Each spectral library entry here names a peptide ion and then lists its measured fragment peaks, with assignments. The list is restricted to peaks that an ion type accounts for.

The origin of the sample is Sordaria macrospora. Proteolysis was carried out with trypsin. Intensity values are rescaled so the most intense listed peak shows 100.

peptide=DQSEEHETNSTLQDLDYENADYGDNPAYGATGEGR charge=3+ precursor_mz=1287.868
293.112|5 (YE internal)
357.176|4 (LQD internal)
361.182|5 (y3)
418.203|19 (y4)
472.200|6 (QDLD internal)
519.253|28 (y5)
590.290|13 (y6)
629.292|3 (y7-H2O)
647.310|96 (y7)
726.268|5 (b6)
810.372|54 (y8)
855.304|11 (b7)
881.399|9 (y9)
956.364|10 (b8)
978.463|100 (y10)
1070.403|14 (b9)
1092.506|40 (y11)
1139.411|6 (b10-H2O)
1157.419|12 (b10)
1207.547|7 (y12)
1240.453|6 (b11-H2O)
1258.486|6 (b11)
1264.562|31 (y13)
1353.538|6 (b12-H2O)
1354.559|7 (b12-NH3)
1371.569|9 (b12)
1427.614|36 (y14)
1482.599|3 (b13-NH3)
1499.629|19 (b13)
1542.640|26 (y15)
1613.660|6 (y16)
1614.679|12 (b14)
1710.682|5 (b15-NH3)
1727.719|22 (b15)
1856.743|5 (y18)
2134.872|8 (b18)
Match probability: 99%

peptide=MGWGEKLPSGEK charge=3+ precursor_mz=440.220
102.054|2 (imm(E))
104.053|74 (imm(M))
129.102|39 (y1-H2O)
130.086|10 (y1-NH3)
147.113|17 (y1)
159.091|35 (imm(W))
161.074|5 (a2)
185.092|3 (PS internal)
189.069|11 (b2)
216.113|19 (GW-CO internal)
244.108|19 (GW internal)
258.144|5 (y2-H2O)
259.134|16 (y5^2)
315.164|2 (y3-H2O)
333.177|9 (y3)
371.155|12 (PSGE internal)
373.150|3 (WGE internal)
375.147|2 (b3)
379.724|4 (y7^2)
420.207|17 (y4)
428.250|7 (GEKL internal)
430.174|5 (GWGE internal)
472.754|19 (y9^2)
499.251|9 (y5-H2O)
517.261|100 (y5)
561.207|2 (b5)
565.796|7 (y10^2)
585.299|3 (y11-H2O^2)
612.334|5 (y6-H2O)
630.345|23 (y6)
758.441|16 (y7)
926.488|3 (y9-H2O)
944.504|40 (y9)
1187.605|65 (y11)
Match probability: 99%

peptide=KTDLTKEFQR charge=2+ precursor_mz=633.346
101.106|15 (a1)
175.119|28 (y1)
189.087|3 (TD-CO internal)
212.140|7 (b2-H2O)
217.082|6 (TD internal)
230.150|17 (b2)
303.177|8 (y2)
327.166|3 (b3-H2O)
328.150|6 (b3-NH3)
330.167|5 (TDL internal)
345.177|19 (b3)
404.719|6 (y6^2)
430.266|12 (a4)
431.215|2 (TDLT internal)
440.248|3 (b4-H2O)
450.246|36 (y3)
458.263|6 (b4)
461.263|10 (y7^2)
518.777|24 (y8^2)
541.300|5 (b5-H2O)
559.310|7 (b5)
560.293|17 (y9-H2O^2)
561.274|3 (y4-H2O)
569.298|64 (y9^2)
579.288|50 (y4)
624.832|9 (precursor-NH3^2)
687.405|5 (b6)
690.356|4 (y5-NH3)
707.381|62 (y5)
798.431|7 (b7-H2O)
808.431|98 (y6)
816.452|4 (b7)
921.513|71 (y7)
1019.504|6 (y8-NH3)
1036.540|97 (y8)
1091.568|5 (b9)
1137.577|100 (y9)
Match probability: 99%